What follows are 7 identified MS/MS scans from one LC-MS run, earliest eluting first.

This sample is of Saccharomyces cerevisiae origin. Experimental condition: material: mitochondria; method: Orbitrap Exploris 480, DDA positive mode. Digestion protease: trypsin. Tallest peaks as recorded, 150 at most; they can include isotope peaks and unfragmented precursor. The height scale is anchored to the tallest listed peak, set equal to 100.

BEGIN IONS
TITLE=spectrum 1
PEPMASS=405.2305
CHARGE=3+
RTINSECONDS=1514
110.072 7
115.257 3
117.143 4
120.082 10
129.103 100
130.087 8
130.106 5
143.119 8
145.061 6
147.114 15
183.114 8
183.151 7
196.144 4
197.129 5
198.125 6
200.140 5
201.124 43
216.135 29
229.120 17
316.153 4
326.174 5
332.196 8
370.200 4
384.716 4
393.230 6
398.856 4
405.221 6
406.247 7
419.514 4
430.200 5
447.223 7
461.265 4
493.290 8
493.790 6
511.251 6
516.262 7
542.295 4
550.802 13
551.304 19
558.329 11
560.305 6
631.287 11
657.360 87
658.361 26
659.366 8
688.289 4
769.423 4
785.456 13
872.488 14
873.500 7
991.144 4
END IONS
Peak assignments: 147.114 y1 +K; 332.196 y3 +NA; 447.223 y4 +D; 560.305 y5 +I; 657.360 y6 +P; 785.456 y7 +K; 393.230 y7^2; 872.488 y8 +S; 493.290 y9^2 +L; 550.802 y10^2 +D; 229.120 b2 +ID; 129.103 y1-H2O; 130.087 y1-NH3; 200.140 y2-H2O; 430.200 y4-NH3; 542.295 y5-H2O; 384.716 y7-NH3^2; 201.124 a2; 198.125 internal SK-H2O; 216.135 internal SK; 316.153 internal DLS; 326.174 internal PID; 511.251 internal PIDNA; 130.106 y1-H2O M+1; 493.790 y9^2 M+1; 658.361 y6 M+1; 659.366 y6 M+2
Proposed sequence: IDLSKPIDNAK
Confidence: 99%

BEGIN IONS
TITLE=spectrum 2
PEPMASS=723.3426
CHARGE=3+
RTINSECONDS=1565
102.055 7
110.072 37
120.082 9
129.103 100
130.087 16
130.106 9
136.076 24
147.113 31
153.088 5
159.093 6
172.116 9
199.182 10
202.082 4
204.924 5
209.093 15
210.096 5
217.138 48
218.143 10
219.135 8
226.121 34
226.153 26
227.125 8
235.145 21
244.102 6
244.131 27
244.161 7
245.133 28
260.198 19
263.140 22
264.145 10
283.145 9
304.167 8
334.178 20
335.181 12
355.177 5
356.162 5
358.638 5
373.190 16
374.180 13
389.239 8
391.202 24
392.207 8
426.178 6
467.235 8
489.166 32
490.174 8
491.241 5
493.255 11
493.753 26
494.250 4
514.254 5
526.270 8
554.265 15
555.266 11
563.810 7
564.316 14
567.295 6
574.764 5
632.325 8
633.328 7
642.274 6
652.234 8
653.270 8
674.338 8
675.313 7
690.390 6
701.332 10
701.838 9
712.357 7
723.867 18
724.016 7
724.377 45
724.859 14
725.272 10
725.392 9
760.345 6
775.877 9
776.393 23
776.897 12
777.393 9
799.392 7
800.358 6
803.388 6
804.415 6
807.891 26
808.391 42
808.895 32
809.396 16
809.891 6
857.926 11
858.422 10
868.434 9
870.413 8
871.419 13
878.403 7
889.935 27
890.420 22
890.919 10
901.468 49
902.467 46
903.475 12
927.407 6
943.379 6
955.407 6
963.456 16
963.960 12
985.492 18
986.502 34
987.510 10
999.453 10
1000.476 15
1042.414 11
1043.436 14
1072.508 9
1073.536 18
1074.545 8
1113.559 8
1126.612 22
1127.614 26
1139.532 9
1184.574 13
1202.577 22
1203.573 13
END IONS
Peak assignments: 147.113 y1 +K; 260.198 y2 +I; 389.239 y3 +E; 804.415 y7; 901.468 y8 +P; 1126.612 y10 +PK; 563.810 y10^2; 807.891 y14^2; 244.131 b2 +DK; 391.202 b3 +F; 554.265 b4 +Y; 927.407 b7 +PEM[+15.9949]; 1042.414 b8 +D; 129.103 y1-H2O; 130.087 y1-NH3; 799.392 y14-NH3^2; 226.121 b2-H2O; 373.190 b3-H2O; 374.180 b3-NH3; 1203.573 b10-CH4SO; 526.270 a4; 489.166 internal PEM[+15.9949]D; 642.274 internal PDSNVE; 102.055 immonium E; 120.082 immonium F; 136.076 immonium Y; 130.106 y1-H2O M+1; 227.125 b2-H2O M+1; 392.207 b3 M+1; 555.266 b4 M+1; 808.391 y14^2 M+1; 808.895 y14^2 M+2; 809.396 y14^2 M+3; 902.467 y8 M+1; 903.475 y8 M+2; 1127.614 y10 M+1
Proposed sequence: DKFYPEM[+15.9949]DPKPDSNVEIK
Confidence: 99%

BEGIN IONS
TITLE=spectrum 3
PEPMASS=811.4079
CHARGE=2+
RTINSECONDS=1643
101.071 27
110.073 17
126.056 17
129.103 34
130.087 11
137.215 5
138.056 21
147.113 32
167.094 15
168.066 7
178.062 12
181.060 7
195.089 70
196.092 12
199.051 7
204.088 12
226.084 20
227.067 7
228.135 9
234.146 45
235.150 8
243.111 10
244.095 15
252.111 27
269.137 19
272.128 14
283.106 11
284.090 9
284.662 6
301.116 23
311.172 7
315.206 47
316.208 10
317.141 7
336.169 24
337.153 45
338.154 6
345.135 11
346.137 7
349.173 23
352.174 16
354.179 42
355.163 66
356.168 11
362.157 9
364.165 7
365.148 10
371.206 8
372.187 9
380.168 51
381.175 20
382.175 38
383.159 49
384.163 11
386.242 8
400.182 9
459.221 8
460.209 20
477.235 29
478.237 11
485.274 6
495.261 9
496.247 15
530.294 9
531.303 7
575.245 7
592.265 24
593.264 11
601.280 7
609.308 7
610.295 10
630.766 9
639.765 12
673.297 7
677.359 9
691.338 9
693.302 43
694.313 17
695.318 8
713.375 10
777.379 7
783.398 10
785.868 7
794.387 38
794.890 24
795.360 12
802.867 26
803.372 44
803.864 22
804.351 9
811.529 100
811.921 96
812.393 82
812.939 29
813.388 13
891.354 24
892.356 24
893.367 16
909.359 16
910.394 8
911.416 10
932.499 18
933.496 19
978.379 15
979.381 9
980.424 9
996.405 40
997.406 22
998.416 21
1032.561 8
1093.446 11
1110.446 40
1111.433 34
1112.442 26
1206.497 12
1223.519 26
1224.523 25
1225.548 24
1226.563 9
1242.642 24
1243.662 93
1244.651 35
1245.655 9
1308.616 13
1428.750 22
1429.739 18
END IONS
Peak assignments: 147.113 y1 +K; 315.206 y3 +PA; 386.242 y4 +A; 530.294 y6 +GS; 932.499 y10; 1242.642 y13 +PNV; 195.089 b2 +GH; 252.111 b3 +G; 380.168 b4 +Q; 129.103 y1-H2O; 130.087 y1-NH3; 677.359 y14-NH3^2; 362.157 b4-H2O; 459.221 b5-H2O; 673.297 b7-NH3; 610.295 b13-NH3^2; 167.094 a2; 352.174 a4; 101.071 immonium Q; 110.073 immonium H; 196.092 b2 M+1; 316.208 y3 M+1; 381.175 b4 M+1; 933.496 y10 M+1
Proposed sequence: GHGQPNVGTMLGSAPAK
Confidence: 99%

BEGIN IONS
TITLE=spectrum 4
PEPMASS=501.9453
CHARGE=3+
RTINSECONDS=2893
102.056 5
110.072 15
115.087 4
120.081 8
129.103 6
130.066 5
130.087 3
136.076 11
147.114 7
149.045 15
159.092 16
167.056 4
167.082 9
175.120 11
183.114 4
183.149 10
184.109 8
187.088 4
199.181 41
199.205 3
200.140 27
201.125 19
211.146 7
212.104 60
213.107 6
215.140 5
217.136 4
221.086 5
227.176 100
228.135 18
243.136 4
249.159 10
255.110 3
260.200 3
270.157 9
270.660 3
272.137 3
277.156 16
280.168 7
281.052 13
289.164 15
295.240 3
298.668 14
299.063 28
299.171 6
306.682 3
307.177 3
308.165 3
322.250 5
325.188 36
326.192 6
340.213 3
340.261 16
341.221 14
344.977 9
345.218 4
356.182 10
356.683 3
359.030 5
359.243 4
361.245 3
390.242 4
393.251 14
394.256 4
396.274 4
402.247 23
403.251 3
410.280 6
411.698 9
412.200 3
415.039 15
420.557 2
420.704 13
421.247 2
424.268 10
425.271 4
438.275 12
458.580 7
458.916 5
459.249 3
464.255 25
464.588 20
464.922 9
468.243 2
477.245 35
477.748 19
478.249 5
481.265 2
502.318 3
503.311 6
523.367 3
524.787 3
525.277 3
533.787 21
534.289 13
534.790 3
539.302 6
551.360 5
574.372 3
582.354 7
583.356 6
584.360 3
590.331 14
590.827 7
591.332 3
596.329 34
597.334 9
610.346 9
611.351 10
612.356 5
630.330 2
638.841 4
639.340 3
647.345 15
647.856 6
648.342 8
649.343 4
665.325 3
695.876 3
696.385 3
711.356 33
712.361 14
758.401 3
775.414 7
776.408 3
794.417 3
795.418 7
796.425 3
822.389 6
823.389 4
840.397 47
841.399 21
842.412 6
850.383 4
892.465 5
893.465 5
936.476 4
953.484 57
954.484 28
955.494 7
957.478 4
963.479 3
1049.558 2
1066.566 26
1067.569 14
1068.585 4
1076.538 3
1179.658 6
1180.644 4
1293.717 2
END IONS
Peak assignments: 175.120 y1 +R; 289.164 y2 +N; 402.247 y3 +L; 539.302 y4 +H; 270.157 y4^2; 596.329 y5 +G; 298.668 y5^2; 711.356 y6 +D; 356.182 y6^2; 840.397 y7 +E; 420.704 y7^2; 953.484 y8 +L; 477.245 y8^2; 1066.566 y9 +L; 533.787 y9^2; 1179.658 y10 +L; 590.331 y10^2; 647.345 y11^2 +N; 695.876 y12^2 +P; 464.255 y12^3; 211.146 b2 +IP; 325.188 b3 +N; 438.275 b4 +L; 551.360 b5 +L; 272.137 y2-NH3; 822.389 y7-H2O; 411.698 y7-H2O^2; 468.243 y8-H2O^2; 524.787 y9-H2O^2; 525.277 y9-NH3^2; 638.841 y11-NH3^2; 307.177 b3-H2O; 308.165 b3-NH3; 421.247 b4-NH3; 183.149 a2; 410.280 a4; 184.109 internal PN-CO; 199.181 internal LL-CO; 200.140 internal NL-CO; 212.104 internal PN; 215.140 internal LE-CO; 227.176 internal LL; 228.135 internal NL; 243.136 internal LE; 340.261 internal LLL; 341.221 internal NLL; 102.056 immonium E; 110.072 immonium H; 213.107 internal PN M+1; 270.660 y4^2 M+1; 299.171 y5^2 M+1; 326.192 b3 M+1; 356.683 y6^2 M+1; 403.251 y3 M+1; 412.200 y7-H2O^2 M+1; 464.588 y12^3 M+1; 464.922 y12^3 M+2; 477.748 y8^2 M+1; 478.249 y8^2 M+2; 534.289 y9^2 M+1; 534.790 y9^2 M+2; 590.827 y10^2 M+1; 591.332 y10^2 M+2; 597.334 y5 M+1; 639.340 y11-NH3^2 M+1; 712.361 y6 M+1; 823.389 y7-H2O M+1; 841.399 y7 M+1; 954.484 y8 M+1; 955.494 y8 M+2; 1067.569 y9 M+1
Proposed sequence: IPNLLLEDGHLNR
Confidence: 99%

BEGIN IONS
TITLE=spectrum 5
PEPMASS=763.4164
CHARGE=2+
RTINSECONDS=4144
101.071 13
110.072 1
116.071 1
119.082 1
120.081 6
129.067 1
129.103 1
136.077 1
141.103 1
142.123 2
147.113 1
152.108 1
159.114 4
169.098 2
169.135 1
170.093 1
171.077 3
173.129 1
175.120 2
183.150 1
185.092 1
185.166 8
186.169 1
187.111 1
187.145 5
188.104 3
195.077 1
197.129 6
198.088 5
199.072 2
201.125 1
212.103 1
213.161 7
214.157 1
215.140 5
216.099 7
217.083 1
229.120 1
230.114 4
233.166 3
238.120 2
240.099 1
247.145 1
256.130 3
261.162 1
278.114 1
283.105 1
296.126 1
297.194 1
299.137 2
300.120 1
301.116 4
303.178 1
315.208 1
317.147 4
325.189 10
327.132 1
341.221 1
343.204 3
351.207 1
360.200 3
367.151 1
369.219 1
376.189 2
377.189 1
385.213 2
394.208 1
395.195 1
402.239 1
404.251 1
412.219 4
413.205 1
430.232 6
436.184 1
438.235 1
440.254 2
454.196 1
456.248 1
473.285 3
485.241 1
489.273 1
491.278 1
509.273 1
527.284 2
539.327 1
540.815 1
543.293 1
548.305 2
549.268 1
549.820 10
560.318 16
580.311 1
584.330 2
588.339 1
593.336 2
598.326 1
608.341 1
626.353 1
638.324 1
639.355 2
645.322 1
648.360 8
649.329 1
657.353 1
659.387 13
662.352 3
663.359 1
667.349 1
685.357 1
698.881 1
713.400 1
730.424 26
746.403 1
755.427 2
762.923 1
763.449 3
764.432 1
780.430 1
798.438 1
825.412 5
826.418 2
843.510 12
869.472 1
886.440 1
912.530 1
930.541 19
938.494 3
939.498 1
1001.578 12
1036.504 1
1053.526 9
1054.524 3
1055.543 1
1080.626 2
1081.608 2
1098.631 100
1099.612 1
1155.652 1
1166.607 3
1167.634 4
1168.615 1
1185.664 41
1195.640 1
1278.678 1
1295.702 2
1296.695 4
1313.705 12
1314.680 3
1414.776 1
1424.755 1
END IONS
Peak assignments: 147.113 y1 +K; 404.251 y4 +SGL; 491.278 y5 +S; 548.305 y6 +G; 662.352 y7 +N; 825.412 y8 +Y; 413.205 y8^2; 938.494 y9 +L; 1053.526 y10 +D; 1166.607 y11 +I; 213.161 b2 +IV; 588.339 b5 +FID; 129.103 y1-H2O; 645.322 y7-NH3; 1036.504 y10-NH3; 185.166 a2; 120.081 immonium F; 136.077 immonium Y; 186.169 a2 M+1; 663.359 y7 M+1; 826.418 y8 M+1; 939.498 y9 M+1; 1054.524 y10 M+1
Proposed sequence: IVFIDLYNGSSGLK
Confidence: 90%

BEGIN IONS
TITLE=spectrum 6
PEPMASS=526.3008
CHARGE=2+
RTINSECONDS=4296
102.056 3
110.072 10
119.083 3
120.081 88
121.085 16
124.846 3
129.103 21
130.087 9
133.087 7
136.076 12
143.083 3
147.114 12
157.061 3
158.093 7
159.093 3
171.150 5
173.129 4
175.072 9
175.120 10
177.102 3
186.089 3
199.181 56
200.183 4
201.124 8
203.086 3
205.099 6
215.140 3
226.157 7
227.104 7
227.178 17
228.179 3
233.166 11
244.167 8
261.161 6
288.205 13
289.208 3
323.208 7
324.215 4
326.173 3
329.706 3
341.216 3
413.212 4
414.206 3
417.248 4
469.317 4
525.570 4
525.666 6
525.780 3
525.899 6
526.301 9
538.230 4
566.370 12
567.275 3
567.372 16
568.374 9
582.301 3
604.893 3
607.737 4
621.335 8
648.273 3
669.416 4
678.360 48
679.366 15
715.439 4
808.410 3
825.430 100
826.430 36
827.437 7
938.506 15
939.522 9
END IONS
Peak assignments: 175.120 y1 +R; 288.205 y2 +I; 417.248 y3 +E; 621.335 y5 +GF; 678.360 y6 +G; 825.430 y7 +F; 938.506 y8 +L; 227.178 b2 +IL; 158.093 y1-NH3; 808.410 y7-NH3; 199.181 a2; 526.301 prec^2; 177.102 internal FG-CO; 205.099 internal FG; 233.166 internal LF-CO; 261.161 internal LF; 102.056 immonium E; 120.081 immonium F; 121.085 immonium F M+1; 200.183 a2 M+1; 228.179 b2 M+1; 289.208 y2 M+1; 679.366 y6 M+1; 826.430 y7 M+1; 827.437 y7 M+2
Proposed sequence: ILFGGFEIR
Confidence: 99%

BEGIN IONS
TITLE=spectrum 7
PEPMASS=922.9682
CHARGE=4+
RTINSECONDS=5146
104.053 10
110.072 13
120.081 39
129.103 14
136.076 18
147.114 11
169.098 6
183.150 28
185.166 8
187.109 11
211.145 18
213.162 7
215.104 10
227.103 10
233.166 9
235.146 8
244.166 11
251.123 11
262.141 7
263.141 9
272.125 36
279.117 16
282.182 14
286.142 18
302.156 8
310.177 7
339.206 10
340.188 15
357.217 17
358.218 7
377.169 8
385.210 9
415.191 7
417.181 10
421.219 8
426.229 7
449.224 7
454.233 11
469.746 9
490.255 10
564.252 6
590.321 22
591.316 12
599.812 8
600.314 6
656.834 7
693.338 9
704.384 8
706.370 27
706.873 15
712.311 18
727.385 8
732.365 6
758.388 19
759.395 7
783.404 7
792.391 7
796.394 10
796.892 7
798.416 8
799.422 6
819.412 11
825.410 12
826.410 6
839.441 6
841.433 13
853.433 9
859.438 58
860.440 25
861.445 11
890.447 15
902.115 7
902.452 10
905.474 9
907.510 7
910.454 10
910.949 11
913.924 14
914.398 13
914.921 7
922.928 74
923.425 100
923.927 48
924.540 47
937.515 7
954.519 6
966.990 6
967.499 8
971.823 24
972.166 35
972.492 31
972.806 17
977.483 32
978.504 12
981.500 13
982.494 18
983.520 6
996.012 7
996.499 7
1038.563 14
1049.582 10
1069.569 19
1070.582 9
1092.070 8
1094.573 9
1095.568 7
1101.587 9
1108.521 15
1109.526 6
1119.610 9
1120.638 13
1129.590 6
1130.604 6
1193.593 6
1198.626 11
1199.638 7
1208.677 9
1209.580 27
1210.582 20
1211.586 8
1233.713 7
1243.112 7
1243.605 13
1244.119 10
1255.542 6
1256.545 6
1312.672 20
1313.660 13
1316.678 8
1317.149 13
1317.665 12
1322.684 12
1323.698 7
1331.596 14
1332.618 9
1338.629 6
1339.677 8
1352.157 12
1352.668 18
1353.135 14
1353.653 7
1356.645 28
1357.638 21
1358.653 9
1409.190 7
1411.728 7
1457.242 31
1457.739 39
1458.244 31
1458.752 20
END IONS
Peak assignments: 147.114 y1 +K; 310.177 y2 +Y; 712.311 y6; 825.410 y7 +I; 981.500 y9 +GV; 1094.573 y10 +L; 1209.580 y11 +D; 1322.684 y12 +I; 1243.112 y22^2; 1352.157 y24^2 +AF; 1457.242 y26^2 +PI; 971.823 y26^3; 215.104 b2 +VD; 272.125 b3 +G; 385.210 b4 +L; 129.103 y1-H2O; 454.233 y8-NH3^2; 758.388 b7-H2O; 187.109 a2; 357.217 a4; 282.182 internal PIA; 286.142 internal DGL; 302.156 internal GLM; 417.181 internal DGLM; 449.224 internal GLMF; 104.053 immonium M; 110.072 immonium H; 120.081 immonium F; 136.076 immonium Y; 358.218 a4 M+1; 759.395 b7-H2O M+1; 826.410 y7 M+1; 972.166 y26^3 M+1; 972.492 y26^3 M+2; 1095.568 y10 M+1; 1210.582 y11 M+1; 1211.586 y11 M+2; 1243.605 y22^2 M+1; 1323.698 y12 M+1; 1352.668 y24^2 M+1; 1457.739 y26^2 M+1; 1458.244 y26^2 M+2; 1458.752 y26^2 M+3
Proposed sequence: VDGLMFIPIAFTSDHIETLHEIDLGVIGESEYK
Confidence: 90%